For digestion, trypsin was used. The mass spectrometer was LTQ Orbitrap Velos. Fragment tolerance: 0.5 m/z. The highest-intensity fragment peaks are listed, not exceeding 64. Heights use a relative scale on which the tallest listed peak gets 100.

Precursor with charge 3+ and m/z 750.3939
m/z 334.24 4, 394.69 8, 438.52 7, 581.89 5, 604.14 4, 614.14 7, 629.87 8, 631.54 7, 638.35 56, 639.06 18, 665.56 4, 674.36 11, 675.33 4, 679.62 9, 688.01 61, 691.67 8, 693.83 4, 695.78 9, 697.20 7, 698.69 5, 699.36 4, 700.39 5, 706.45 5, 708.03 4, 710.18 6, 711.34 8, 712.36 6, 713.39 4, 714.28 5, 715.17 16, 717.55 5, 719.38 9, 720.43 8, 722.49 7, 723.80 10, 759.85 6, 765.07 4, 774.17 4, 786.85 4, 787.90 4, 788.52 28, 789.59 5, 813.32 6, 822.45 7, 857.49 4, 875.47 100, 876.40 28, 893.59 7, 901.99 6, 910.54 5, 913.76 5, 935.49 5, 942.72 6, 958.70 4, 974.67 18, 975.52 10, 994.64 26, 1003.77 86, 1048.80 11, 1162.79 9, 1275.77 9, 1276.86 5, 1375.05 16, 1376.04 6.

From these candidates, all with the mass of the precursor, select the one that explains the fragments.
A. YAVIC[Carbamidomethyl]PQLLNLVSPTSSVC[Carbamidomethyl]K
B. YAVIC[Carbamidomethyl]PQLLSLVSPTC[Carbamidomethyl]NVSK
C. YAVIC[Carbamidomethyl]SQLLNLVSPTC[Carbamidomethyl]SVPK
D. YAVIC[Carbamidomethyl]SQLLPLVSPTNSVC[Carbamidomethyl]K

C fits best. Tally of matched b and y ions: 3 for A, 4 for B, 17 for C and 9 for D.

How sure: 99%
Peak annotations: y6+ at 691.67; y7+ at 788.52; y8+ at 875.47; y8++ at 438.52; y9+ at 974.67; y17++ at 958.70; b3+ at 334.24; b8+ at 935.49; b9+ at 1048.80; b10+ at 1162.79; b11+ at 1275.77; b11++ at 638.35; b12+ at 1375.05; b12++ at 688.01; b18++ at 1003.77; y6-NH3+ at 674.36; y8-H2O+ at 857.49; b18-H2O++ at 994.64; y6-NH3+ iso1 at 675.33; y7+ iso1 at 789.59; y8+ iso1 at 876.40; y9+ iso1 at 975.52; b11+ iso1 at 1276.86; b12+ iso1 at 1376.04